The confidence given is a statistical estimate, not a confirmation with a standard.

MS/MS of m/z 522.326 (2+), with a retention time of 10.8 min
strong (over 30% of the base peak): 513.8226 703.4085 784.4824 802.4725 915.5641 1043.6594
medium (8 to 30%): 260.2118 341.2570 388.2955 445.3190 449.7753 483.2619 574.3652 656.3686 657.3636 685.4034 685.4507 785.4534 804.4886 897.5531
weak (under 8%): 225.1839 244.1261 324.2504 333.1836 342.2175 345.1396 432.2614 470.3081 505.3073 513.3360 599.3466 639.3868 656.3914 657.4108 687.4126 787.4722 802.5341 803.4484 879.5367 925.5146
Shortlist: {"KLVEEGKIK": "99%"}
Mods: none | Calculated monoisotopic mass: 1042.6386 Da | Share of listed intensity explained: 68% | Bond coverage: 7 of 8 | Measured neutral mass: 1042.637 Da | Order taken from the database: K7-I8
Peak identities:
341.26,b(3)
388.30,y(3)
445.32,y(4)
449.78,y(8)-NH3++
470.31,b(4)
513.34,prec-H2O++
513.82,prec-NH3++
574.37,y(5)
599.35,b(5)
656.37,b(6)
685.40,y(6)-H2O
703.41,y(6)
785.45,y(7)-NH3
802.47,y(7)
879.54,b(8)-H2O
897.55,b(8)
915.56,y(8)
1043.66,prec

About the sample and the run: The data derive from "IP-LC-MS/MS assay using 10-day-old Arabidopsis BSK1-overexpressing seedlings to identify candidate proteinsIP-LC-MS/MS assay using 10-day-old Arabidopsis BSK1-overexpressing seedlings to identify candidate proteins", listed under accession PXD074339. The specimen is from Arabidopsis thaliana. Cleaved with trypsin. For these measurements the instrument was timsTOF Pro and fragmentation was done by CID.